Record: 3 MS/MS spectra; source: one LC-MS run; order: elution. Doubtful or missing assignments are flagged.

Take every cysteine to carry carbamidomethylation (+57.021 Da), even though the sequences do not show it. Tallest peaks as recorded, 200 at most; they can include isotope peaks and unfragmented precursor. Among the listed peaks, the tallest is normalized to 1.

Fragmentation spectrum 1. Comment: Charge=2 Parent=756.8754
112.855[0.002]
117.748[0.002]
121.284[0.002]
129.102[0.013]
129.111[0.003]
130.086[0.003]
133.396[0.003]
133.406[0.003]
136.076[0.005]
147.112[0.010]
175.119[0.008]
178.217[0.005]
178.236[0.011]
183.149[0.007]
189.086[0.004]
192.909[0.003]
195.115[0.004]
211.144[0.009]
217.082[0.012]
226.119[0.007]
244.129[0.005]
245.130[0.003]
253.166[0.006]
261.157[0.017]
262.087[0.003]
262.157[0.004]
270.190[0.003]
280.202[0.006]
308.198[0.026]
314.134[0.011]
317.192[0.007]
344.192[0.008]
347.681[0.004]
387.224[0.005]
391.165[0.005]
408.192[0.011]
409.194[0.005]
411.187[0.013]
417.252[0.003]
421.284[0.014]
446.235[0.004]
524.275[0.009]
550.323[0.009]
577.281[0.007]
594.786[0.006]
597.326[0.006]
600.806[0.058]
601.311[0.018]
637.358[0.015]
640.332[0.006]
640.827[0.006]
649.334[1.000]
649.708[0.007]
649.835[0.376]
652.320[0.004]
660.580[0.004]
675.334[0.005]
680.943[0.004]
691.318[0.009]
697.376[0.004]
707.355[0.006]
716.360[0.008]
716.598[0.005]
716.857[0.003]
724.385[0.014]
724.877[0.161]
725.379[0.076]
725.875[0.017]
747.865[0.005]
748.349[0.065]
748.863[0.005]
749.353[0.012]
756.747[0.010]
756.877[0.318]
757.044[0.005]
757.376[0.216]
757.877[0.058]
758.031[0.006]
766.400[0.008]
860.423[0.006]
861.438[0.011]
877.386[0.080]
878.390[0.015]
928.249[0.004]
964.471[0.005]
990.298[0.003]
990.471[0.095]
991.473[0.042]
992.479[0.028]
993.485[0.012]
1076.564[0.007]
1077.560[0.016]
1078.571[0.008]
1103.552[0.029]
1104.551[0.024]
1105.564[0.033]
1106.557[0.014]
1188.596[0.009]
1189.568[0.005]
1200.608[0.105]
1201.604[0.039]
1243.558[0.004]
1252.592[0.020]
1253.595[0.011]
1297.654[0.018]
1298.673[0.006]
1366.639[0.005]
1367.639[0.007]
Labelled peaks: 129.102 [y_1-H2O], 130.086 [y_1-NH3], 136.076 [imm(Y)], 147.112 [y_1], 244.129 [y_2-NH3], 253.166 [b_2-NH3], 261.157 [y_2], 262.157 [y_2 iso1], 270.190 [b_2], 344.192 [y_3-CH4SO], 391.165 [y_3-NH3], 408.192 [y_3], 409.194 [y_3 iso1], 652.320 [y_5], 691.318 [y_10-NH3++], 697.376 [b_5], 747.865 [precursor-NH3++], 860.423 [b_6]
Likeliest peptide: IRYYTYMIM[Oxidation]NK via the M+1 peak, probability 45%; alternatively IRYYTYM[Oxidation]IMNK via the M+1 peak, probability 5%
The peaks do not settle the modification site.
Neutral mass: 1511.736 Da (M+1 peak)

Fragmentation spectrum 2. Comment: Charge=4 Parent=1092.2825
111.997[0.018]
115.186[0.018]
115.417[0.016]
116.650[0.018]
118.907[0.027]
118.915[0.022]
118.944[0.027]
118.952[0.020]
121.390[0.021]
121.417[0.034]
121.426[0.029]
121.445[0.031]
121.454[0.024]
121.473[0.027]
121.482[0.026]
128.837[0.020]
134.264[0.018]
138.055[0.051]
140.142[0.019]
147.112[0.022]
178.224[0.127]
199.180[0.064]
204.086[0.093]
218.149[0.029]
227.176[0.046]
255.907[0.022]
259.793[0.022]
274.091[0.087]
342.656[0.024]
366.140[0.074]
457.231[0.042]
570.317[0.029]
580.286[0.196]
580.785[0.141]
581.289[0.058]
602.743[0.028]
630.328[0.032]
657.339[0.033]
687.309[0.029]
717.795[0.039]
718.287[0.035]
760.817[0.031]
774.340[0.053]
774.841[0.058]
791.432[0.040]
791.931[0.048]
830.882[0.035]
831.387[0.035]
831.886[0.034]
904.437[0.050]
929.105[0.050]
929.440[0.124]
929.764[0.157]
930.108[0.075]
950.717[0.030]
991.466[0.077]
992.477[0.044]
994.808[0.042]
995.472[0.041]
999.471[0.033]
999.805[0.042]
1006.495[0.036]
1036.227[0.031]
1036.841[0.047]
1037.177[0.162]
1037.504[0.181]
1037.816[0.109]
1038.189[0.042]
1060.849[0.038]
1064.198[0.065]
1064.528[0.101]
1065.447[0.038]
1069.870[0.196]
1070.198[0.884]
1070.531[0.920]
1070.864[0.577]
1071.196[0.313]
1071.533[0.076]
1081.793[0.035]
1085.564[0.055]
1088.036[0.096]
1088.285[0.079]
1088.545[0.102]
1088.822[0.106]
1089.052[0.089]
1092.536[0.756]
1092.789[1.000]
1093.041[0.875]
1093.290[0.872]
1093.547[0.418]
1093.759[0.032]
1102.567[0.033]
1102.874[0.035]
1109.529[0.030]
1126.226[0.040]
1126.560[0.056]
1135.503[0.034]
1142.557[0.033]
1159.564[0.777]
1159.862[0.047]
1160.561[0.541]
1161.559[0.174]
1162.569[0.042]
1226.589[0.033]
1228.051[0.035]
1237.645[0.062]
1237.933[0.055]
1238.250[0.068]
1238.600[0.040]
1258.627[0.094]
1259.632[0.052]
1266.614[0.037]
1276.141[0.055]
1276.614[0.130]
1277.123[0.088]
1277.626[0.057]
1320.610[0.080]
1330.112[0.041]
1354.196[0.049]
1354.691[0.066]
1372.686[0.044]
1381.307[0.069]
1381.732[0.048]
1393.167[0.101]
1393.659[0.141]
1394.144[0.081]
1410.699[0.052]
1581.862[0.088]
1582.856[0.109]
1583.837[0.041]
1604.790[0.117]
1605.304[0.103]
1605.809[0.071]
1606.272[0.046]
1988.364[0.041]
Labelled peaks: 147.112 [y_1], 199.180 [a_2], 218.149 [y_2], 227.176 [b_2], 457.231 [b_4], 570.317 [b_5], 580.286 [y_11++], 580.785 [y_11++ iso1], 581.289 [y_11++ iso2], 657.339 [b_6], 717.795 [b_12++], 774.340 [b_13++], 774.841 [b_13++ iso1], 791.432 [y_15++], 791.931 [y_15++ iso1], 830.882 [b_14++], 831.387 [b_14++ iso1], 831.886 [b_14++ iso2], 904.437 [y_8], 929.105 [b_24+++], 929.440 [b_24+++ iso1], 991.466 [y_9], 992.477 [y_9 iso1], 1006.495 [b_9], 1036.841 [b_27+++], 1037.177 [b_27+++ iso1], 1037.504 [b_27+++ iso2], 1069.870 [b_28+++], 1088.036 [precursor-NH3++++], 1088.285 [precursor-NH3++++ iso1], 1088.545 [precursor-NH3++++ iso2], 1142.557 [y_11-NH3], 1159.564 [y_11], 1160.561 [y_11 iso1], 1161.559 [y_11 iso2], 1162.569 [y_11 iso3], 1258.627 [y_12], 1259.632 [y_12 iso1], 1393.167 [b_24++], 1393.659 [b_24++ iso1], 1581.862 [y_15], 1582.856 [y_15 iso1]
Likeliest peptide: ILDDLSPHDQFDLISFSSEATTWKPLLVPASTENVNEAK, carrying a calcium ion in place of two protons (+37.947 Da) at an undetermined site, probability 40%
Neutral mass: 4365.101 Da

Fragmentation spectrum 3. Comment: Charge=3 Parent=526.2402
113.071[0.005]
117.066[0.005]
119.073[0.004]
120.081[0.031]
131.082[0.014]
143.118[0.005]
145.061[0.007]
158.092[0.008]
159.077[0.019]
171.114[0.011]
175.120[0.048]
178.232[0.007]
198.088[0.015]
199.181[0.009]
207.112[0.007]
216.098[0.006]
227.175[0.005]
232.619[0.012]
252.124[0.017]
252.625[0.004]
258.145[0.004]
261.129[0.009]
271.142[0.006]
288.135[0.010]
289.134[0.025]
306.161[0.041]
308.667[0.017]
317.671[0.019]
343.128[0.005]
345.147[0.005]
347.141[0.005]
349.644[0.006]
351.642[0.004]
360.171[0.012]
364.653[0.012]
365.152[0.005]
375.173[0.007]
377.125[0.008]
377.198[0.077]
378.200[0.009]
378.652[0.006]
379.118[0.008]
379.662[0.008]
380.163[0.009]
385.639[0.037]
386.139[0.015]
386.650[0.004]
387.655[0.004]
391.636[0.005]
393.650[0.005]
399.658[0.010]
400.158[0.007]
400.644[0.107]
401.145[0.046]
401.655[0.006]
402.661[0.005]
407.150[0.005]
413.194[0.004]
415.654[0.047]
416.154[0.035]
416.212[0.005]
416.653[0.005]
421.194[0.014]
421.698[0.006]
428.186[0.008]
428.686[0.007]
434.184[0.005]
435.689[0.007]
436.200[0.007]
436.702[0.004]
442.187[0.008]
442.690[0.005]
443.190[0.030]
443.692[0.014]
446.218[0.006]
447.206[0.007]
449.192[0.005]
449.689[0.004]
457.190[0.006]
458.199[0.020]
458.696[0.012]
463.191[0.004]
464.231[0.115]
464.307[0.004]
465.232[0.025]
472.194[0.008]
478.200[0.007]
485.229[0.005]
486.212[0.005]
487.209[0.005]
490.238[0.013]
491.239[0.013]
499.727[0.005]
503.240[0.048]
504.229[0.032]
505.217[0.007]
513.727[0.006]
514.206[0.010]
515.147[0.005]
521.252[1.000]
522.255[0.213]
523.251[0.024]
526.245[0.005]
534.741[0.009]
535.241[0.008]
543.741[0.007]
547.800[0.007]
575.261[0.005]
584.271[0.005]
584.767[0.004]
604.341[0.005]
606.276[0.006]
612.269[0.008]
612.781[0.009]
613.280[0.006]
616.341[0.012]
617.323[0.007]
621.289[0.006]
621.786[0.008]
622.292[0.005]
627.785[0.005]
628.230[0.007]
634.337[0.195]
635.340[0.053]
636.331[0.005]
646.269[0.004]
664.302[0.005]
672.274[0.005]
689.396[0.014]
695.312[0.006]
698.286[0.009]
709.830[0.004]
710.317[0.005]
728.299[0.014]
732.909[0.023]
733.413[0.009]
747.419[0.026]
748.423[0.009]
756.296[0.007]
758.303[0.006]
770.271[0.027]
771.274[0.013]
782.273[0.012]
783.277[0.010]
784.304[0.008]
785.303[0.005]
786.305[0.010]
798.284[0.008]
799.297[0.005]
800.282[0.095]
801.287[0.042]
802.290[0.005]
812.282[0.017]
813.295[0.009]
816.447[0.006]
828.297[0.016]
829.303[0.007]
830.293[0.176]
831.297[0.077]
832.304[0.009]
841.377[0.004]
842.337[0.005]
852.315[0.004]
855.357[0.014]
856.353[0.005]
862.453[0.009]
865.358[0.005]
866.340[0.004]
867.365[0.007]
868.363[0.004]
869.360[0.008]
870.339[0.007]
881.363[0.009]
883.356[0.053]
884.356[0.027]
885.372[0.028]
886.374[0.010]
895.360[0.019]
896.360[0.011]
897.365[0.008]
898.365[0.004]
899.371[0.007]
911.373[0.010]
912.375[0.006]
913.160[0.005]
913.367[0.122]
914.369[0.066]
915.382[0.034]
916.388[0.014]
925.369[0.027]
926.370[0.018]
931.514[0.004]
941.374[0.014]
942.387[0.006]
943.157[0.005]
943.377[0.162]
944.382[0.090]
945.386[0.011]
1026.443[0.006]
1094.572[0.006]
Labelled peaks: 117.066 [int GS-CO], 120.081 [imm(F)], 131.082 [a_2], 143.118 [int LG-CO], 145.061 [int GS], 158.092 [y_1-NH3], 159.077 [b_2], 171.114 [int LG], 175.120 [y_1], 198.088 [int GSA-H2O], 199.181 [int IL-CO], 216.098 [int GSA], 227.175 [int IL], 232.619 [y_4++], 252.124 [y_5-H2O++], 252.625 [y_5-H2O++ iso1], 258.145 [int LGS], 261.129 [y_5++], 288.135 [b_3-H2O], 289.134 [y_2-NH3], 306.161 [y_2], 308.667 [y_6-H2O++], 317.671 [y_6++], 347.141 [int GSAM], 360.171 [y_3-NH3], 377.198 [y_3], 378.200 [y_3 iso1], 446.218 [y_4-H2O], 447.206 [y_4-NH3], 464.231 [y_4], 465.232 [y_4 iso1], 503.240 [y_5-H2O], 504.229 [y_5-NH3], 521.252 [y_5], 522.255 [y_5 iso1], 634.337 [y_6], 635.340 [y_6 iso1], 747.419 [y_7], 748.423 [y_7 iso1], 812.282 [b_8-H2O], 830.293 [b_8], 831.297 [b_8 iso1], 832.304 [b_8 iso2], 915.382 [a_9], 916.388 [a_9 iso1], 925.369 [b_9-H2O], 926.370 [b_9-H2O iso1], 943.377 [b_9], 944.382 [b_9 iso1], 945.386 [b_9 iso2]
Likeliest peptide: ASFSVLGDILGSAMR and an iron(III) ion in place of three protons (+52.911 Da), position not fixed by the fragments, probability 90%
Neutral mass: 1575.699 Da

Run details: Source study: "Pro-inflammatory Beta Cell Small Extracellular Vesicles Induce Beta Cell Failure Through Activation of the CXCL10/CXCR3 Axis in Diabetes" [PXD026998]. Source organism: Mus musculus. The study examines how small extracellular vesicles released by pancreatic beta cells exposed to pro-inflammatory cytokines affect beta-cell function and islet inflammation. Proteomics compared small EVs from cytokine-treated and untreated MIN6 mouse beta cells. Sample conditions: strain: MIN6; material: small extracellular vesicles from beta cells; treatment: pro-inflammatory cytokines. Protease for the digest: trypsin. MS/MS on Orbitrap Fusion Lumos, fragmentation by HCD.